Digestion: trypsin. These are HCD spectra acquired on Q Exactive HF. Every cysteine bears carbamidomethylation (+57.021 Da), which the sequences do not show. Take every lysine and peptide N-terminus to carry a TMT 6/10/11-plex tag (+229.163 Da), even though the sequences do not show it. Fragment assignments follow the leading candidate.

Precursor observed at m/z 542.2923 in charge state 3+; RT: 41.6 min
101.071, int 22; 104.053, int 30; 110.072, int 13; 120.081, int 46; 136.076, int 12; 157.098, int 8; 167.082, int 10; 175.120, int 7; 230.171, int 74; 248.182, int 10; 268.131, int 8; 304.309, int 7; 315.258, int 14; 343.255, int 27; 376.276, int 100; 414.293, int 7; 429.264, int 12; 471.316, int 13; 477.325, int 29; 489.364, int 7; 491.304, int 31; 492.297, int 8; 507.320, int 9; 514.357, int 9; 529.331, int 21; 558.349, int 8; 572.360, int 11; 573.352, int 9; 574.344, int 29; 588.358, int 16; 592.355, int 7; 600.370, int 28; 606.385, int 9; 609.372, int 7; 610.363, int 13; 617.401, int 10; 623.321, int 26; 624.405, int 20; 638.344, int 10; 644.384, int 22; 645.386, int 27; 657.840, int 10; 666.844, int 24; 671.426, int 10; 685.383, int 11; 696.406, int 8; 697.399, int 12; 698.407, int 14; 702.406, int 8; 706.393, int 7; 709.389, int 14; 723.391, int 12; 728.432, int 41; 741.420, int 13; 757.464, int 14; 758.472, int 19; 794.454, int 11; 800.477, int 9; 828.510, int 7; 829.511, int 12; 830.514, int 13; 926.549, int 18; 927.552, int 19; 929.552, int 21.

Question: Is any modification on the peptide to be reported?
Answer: Yes, oxidation on M7.

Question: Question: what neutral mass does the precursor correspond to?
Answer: Multiplying (m/z − 1.00728) by 3 gives a neutral mass of 1623.855 Da.

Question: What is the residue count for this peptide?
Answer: Its length is 9 residues.

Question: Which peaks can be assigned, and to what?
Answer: [(376.276, "y1 +K"), (491.304, "y2 +D"), (638.344, "y3 +M[Oxidation]"), (343.255, "b1 +L"), (529.331, "b2 +W"), (600.370, "b3 +A"), (728.432, "b4 +Q"), (574.344, "y3-CH4SO"), (315.258, "a1"), (101.071, "immonium Q"), (104.053, "immonium M"), (230.171, "intact tag")]

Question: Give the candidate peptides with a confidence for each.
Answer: LWAQMQM[Oxidation]DK - probable, 95%; or LWAQM[Oxidation]QMDK - unlikely, 5%

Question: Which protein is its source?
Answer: Ran-binding protein 3 (Ranbp3, A0A8I5ZVI9), residues 486 to 494 (other genes whose proteins hold it: 1).

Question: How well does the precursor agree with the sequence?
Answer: We calculate m/z 542.2912, so the error is +2.0 ppm.

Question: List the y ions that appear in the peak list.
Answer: y1, y2 and y3.

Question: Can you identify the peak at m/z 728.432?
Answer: The annotation at m/z 728.432 is b4, which stands for the first 4 residues (LWAQ), charge 1+.